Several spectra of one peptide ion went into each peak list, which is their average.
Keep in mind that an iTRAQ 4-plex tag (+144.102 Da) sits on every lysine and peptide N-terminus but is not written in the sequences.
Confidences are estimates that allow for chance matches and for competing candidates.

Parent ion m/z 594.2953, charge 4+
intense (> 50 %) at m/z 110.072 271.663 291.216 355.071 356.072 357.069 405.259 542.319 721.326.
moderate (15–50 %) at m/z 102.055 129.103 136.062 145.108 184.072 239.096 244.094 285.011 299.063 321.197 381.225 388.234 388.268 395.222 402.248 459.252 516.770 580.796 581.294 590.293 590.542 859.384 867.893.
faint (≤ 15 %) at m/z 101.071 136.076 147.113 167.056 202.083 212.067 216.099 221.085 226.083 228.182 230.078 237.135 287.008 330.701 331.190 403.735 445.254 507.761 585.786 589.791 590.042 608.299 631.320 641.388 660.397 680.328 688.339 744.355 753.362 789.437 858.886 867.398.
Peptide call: KENEQNETNENDVHNK
Probability: 99%
Modified residues: only the fixed ones
Chemical formula: C88[13C]9H156N29[15N]3O37
Calculated monoisotopic mass: 2373.1522 Da
Share of listed intensity explained: 55%
Backbone bonds with an ion: 10 of 15
Residues whose order the peaks leave open: K1-N3, N6-E7, E10-D12
Fragment ions:
ion	m/z
immonium Q	101.071
immonium E	102.055
immonium H	110.072
whole tag	145.108
int(ND-CO)	202.083
int(TN)	216.099
int(EN-H2O)	226.083
int(ND)	230.078
int(VH)	237.135
int(EN)	244.094
y3++	271.663
y1	291.216
y4++	321.197
b3++	330.701
y2-NH3	388.234
b4++	395.222
y2	405.259
b5++	459.252
b6-NH3++	507.761
y3	542.319
b7++	580.796
b7++ M+1	581.294
p-H2O++++	589.791
p-NH3++++	590.042
p-NH3++++ M+1	590.293
p-NH3++++ M+2	590.542
b8++	631.320
y4	641.388
b3	660.397
b9++	688.339
b10-NH3++	744.355
b4	789.437
b12-NH3++	858.886
b12-NH3++ M+1	859.384
b12++	867.398
b12++ M+1	867.893

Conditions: The sample was taken from Plasmodium falciparum. Fragmentation was carried out by HCD.